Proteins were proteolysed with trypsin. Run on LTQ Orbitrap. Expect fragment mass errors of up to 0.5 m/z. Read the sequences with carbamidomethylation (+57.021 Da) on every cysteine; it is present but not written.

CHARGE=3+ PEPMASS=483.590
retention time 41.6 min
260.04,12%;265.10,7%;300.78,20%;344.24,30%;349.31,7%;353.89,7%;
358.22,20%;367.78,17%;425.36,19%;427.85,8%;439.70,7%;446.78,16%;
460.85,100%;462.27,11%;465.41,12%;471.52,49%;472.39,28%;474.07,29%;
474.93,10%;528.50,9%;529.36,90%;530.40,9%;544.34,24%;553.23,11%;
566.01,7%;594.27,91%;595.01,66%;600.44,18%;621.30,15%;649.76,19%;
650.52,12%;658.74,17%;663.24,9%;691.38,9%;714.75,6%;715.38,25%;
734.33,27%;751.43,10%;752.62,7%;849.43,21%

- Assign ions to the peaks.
  344.24 → y2 +YR(+6)
529.36 → y4 +GQ
265.10 → y4++
600.44 → y5 +A
300.78 → y5++
715.38 → y6 +D
358.22 → y6++
734.33 → b7
367.78 → b7++
849.43 → b8 +D
425.36 → b8++
460.85 → b9++ +A
553.23 → b11++ +GQ
349.31 → y6-H2O++
544.34 → b11-H2O++
530.40 → y4 isotope

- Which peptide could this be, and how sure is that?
  IAHVELADAGQYR(+6) (near certain)

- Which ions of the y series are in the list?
  y2, y4, y5 and y6.

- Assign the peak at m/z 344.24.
  m/z 344.24: y2, the last 2 residues (YR), charge 1+.

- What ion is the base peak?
  m/z 460.85 corresponds to b9++, i.e. the first 9 residues (IAHVELADA), charge 2+.